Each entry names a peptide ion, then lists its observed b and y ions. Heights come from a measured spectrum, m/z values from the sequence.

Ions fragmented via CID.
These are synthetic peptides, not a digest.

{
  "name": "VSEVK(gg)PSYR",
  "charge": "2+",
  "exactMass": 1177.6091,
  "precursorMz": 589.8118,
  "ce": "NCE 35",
  "productMz": [175.119, 187.108, 316.150, 338.182, 382.706, 415.219, 425.214, 432.240, 496.762, 502.756, 522.267, 540.278, 657.357, 764.405, 841.441, 863.473, 992.516, 1004.505],
  "abundance": [1, 1, 8, 3, 4, 9, 1, 14, 11, 2, 100, 20, 51, 34, 1, 11, 4, 2],
  "ion": ["y1", "b2", "b3", "y2", "y5(2+)", "b4", "y3", "y6(2+)", "y7(2+)", "b8(2+)", "y4", "y8(2+)", "b5", "y5", "b7", "y6", "y7", "b8"]
}

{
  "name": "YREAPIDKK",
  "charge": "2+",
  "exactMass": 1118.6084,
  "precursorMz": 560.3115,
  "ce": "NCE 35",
  "productMz": [275.208, 320.172, 390.235, 423.211, 449.214, 478.780, 487.259, 503.319, 520.251, 600.372, 617.304, 671.409, 730.388, 800.451, 845.415, 973.510],
  "abundance": [23, 1, 1, 2, 3, 2, 3, 3, 8, 3, 1, 2, 20, 2, 100, 25],
  "ion": ["y2", "b2", "y3", "b7(2+)", "b3", "y8(2+)", "b8(2+)", "y4", "b4", "y5", "b5", "y6", "b6", "y7", "b7", "b8"]
}

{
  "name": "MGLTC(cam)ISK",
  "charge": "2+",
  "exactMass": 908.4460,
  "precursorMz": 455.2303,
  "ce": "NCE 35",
  "productMz": [147.113, 189.069, 234.145, 302.153, 347.229, 361.199, 389.710, 403.201, 507.260, 563.232, 608.307, 676.316, 721.391, 763.348, 778.413],
  "abundance": [2, 20, 8, 19, 5, 9, 12, 4, 16, 1, 63, 15, 35, 4, 100],
  "ion": ["y1", "b2", "y2", "b3", "y3", "y6(2+)", "y7(2+)", "b4", "y4", "b5", "y5", "b6", "y6", "b7", "y7"]
}

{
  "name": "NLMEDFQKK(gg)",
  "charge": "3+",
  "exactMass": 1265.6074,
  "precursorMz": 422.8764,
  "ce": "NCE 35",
  "productMz": [228.134, 261.156, 332.692, 359.175, 389.251, 390.206, 454.727, 488.217, 503.737, 517.309, 520.247, 576.790, 603.244, 779.405],
  "abundance": [16, 3, 8, 4, 7, 4, 10, 1, 2, 4, 100, 13, 4, 3],
  "ion": ["b2", "y1", "y4(2+)", "b3", "y2", "y5(2+)", "y6(2+)", "b4", "b8(2+)", "y3", "y7(2+)", "y8(2+)", "b5", "y5"]
}

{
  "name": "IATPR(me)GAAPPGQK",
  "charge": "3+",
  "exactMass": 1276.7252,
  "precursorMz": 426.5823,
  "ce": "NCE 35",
  "productMz": [185.128, 263.653, 286.176, 299.171, 332.193, 376.724, 383.229, 429.246, 496.785, 526.298, 547.309, 582.828, 597.336],
  "abundance": [10, 8, 3, 1, 1, 1, 3, 2, 17, 5, 100, 22, 1],
  "ion": ["b2", "y5(2+)", "b3", "y6(2+)", "y3", "b8(2+)", "b4", "y4", "y10(2+)", "y5", "y11(2+)", "y12(2+)", "y6"]
}

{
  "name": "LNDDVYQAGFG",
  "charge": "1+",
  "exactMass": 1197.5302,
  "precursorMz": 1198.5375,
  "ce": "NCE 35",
  "productMz": [479.225, 642.288, 720.320, 848.378, 856.384, 919.416, 971.411, 976.437, 1085.453, 1123.505],
  "abundance": [5, 21, 6, 16, 4, 47, 2, 16, 5, 100],
  "ion": ["y5", "y6", "b6", "b7", "y8", "b8", "y9", "b9", "y10", "b10"]
}